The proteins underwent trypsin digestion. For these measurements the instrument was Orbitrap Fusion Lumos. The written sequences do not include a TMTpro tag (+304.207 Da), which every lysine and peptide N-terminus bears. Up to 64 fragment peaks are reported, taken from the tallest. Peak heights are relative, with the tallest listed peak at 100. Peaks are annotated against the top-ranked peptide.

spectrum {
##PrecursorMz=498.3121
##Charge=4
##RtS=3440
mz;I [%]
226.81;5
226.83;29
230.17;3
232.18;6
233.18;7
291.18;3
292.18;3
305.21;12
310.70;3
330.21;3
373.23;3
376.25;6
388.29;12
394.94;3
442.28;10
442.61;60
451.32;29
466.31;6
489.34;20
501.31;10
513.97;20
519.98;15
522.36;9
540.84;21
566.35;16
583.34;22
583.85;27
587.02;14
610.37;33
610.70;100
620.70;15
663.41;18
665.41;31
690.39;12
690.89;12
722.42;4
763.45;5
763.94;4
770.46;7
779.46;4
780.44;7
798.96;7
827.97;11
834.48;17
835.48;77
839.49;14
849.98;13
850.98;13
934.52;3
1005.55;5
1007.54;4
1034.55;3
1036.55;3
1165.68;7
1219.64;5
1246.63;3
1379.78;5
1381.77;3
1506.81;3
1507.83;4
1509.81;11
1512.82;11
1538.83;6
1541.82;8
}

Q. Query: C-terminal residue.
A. Lysine, i.e. K.

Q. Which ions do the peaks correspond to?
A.
mz,ion
451.32,y1
566.35,y2
780.44,y4
663.41,b6^2
442.61,b6^3
770.46,b8^2
513.97,b8^3
501.31,b2-NH3
540.84,b4-NH3^2
305.21,cleaved tag

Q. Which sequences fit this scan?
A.
- RGFKLDVDK (confidence 0.98)

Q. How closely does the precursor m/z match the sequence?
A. m/z (calc) = 498.3121; error = 0.0 ppm.

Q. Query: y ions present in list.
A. y1, y2 and y4.

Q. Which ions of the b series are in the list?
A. b6 and b8.